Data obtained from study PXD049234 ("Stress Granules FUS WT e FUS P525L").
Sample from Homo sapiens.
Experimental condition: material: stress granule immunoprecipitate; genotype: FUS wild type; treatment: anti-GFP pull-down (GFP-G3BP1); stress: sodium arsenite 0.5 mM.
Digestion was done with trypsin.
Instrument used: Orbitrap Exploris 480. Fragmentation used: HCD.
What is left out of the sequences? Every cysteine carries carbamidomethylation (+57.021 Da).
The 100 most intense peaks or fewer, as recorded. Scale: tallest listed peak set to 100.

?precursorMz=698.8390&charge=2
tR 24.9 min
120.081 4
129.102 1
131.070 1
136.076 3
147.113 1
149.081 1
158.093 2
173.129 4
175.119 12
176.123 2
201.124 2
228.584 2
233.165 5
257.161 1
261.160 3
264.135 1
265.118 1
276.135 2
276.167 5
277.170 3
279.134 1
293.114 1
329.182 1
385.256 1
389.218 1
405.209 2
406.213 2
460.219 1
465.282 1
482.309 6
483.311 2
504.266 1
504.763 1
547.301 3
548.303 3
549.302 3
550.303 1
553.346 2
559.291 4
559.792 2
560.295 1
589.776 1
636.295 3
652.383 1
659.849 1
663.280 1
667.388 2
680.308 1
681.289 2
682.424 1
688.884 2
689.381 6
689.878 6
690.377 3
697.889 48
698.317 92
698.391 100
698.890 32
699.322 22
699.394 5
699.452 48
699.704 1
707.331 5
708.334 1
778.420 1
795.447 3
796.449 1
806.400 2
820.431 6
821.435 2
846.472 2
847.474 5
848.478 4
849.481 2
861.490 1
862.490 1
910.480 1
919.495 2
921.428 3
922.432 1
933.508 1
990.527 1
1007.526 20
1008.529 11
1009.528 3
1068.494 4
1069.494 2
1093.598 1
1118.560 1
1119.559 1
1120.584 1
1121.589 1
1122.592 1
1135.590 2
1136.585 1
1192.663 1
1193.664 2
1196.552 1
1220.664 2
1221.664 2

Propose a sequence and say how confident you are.
SLQFDVAGTSSER
Conf.: 0.99
Other candidates: none

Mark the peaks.
- 120.081: imm F
- 158.093: y(1)-NH3
- 173.129: a(2)
- 175.119: y(1)
- 176.123: y(1) M+1
- 201.124: b(2)
- 329.182: b(3)
- 389.218: internal LQF
- 460.219: y(4)-H2O
- 589.776: y(11)-H2O++
- 636.295: y(6)
- 707.331: y(7)
- 708.334: y(7) M+1
- 806.400: y(8)
- 921.428: y(9)
- 922.432: y(9) M+1
- 1068.494: y(10)
- 1069.494: y(10) M+1
- 1196.552: y(11)

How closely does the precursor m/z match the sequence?
The mass error is +0.3 ppm, as the calculated m/z is 698.8388.

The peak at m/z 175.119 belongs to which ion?
The peak at m/z 175.119 is assigned to y(1), which represents the last residue (R), charge 1+.

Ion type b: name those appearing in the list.
b2 and b3.

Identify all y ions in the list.
y1, y6, y7, y8, y9, y10 and y11.